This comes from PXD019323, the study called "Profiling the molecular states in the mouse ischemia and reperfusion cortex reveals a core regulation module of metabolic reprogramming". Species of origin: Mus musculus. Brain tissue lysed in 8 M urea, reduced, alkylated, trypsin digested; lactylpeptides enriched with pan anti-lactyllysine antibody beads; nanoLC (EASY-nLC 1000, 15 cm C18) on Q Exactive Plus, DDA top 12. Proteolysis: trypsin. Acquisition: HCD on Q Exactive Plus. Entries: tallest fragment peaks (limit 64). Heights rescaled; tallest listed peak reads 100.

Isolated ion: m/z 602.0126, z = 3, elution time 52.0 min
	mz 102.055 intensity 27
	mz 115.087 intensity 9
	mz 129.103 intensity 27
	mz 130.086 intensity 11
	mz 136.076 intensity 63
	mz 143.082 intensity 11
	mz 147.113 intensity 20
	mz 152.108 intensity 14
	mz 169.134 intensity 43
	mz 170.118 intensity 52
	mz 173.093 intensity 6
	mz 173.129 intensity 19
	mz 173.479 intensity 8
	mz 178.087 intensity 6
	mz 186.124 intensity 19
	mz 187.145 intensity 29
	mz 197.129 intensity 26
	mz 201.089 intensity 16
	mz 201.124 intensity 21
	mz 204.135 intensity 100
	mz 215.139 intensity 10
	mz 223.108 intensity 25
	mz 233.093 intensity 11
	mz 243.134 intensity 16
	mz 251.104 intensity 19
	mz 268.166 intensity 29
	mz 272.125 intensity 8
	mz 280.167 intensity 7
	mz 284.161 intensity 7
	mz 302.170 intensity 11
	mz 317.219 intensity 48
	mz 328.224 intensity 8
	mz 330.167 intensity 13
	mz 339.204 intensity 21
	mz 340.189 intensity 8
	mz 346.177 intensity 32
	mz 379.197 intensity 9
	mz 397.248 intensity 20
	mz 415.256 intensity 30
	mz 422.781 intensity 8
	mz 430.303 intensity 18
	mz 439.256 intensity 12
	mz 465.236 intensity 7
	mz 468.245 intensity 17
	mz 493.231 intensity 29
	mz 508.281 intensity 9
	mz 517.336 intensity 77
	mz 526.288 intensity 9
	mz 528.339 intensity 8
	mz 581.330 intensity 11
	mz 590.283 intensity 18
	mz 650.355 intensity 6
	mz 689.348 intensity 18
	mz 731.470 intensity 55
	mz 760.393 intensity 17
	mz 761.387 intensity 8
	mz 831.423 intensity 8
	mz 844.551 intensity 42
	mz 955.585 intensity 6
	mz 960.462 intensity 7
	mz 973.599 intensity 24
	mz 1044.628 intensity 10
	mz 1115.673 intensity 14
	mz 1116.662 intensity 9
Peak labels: 204.135 [y2], 517.336 [y5], 136.076 [imm. Y], 731.470 [y6], 317.219 [y3], 169.134 [int PV-CO], 844.551 [y7], 346.177 [b3-H2O], 415.256 [int LK[hydroxyisobutyryl]S], 268.166 [int PVA], 493.231 [b4], 102.055 [imm. E], 129.103 [y1-H2O], 197.129 [int PV], 223.108 [a2], 973.599 [y8], 201.124 [int SL], 339.204 [int PVAA], 147.113 [y1], 397.248 [int LK[hydroxyisobutyryl]S-H2O], 251.104 [b2], 186.124 [y2-H2O], 173.129 [int SL-CO], 689.348 [b6], 590.283 [b5], 430.303 [y4], 468.245 [int PVAAE], 760.393 [b7], 243.134 [int LE], 201.089 [int AE], 1115.673 [y10], 330.167 [int SLE], 439.256 [int LEPV], 143.082 [int AA], 233.093 [b2-H2O], 302.170 [int K[hydroxyisobutyryl]S], 130.086 [y1-NH3], 581.330 [int PVAAEL], 1044.628 [y9], 215.139 [int LE-CO], 115.087 [int AA-CO], 340.189 [int LEP], 422.781 [y7²⁺], 272.125 [int AAE], 831.423 [b8], 328.224 [int LK[hydroxyisobutyryl]], 528.339 [int LK[hydroxyisobutyryl]SL], 284.161 [int K[hydroxyisobutyryl]S-H2O], 960.462 [b9], 465.236 [a4], 173.093 [int AE-CO], 955.585 [y8-H2O]
Assignment: YSLEPVAAELK[hydroxyisobutyryl]SLLGK
Confidence in the match: probable, 90%
Chemical formula: C83H138N18O26
Theoretical neutral mass: 1803.0030 Da
Explained intensity: 87%
Taxon: Mus musculus